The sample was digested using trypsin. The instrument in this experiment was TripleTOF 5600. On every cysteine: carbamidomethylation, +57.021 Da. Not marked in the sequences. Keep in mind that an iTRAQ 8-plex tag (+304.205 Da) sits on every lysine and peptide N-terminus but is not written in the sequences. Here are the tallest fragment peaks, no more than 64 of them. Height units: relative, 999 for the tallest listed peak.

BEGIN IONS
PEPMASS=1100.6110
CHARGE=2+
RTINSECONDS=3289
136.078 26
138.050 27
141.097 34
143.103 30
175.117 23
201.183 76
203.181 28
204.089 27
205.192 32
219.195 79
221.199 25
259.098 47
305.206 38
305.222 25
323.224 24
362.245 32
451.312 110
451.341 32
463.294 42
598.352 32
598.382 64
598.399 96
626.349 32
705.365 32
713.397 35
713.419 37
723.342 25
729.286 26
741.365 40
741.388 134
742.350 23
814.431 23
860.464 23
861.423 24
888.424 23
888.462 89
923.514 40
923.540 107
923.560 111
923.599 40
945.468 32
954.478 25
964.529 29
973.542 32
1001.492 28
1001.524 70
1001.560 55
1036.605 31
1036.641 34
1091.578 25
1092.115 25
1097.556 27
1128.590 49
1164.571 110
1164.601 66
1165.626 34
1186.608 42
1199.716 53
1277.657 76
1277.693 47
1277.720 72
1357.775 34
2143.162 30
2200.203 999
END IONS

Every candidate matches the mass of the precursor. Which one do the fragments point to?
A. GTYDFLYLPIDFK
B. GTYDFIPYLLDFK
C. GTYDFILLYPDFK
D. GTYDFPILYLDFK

The answer is GTYDFLYLPIDFK, option A.

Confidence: 99%
Labelled peaks:
Imm-Y: 136.078
y1: 451.312
a3: 598.352
y2: 598.382
b3: 626.349
y3: 713.419
b4: 741.365
y11-H2O 2+: 860.464
b5: 888.424
y5: 923.560
b6: 1001.524
y6: 1036.641
p-NH3 2+: 1092.115
b7: 1164.601
y7: 1199.716
b8: 1277.657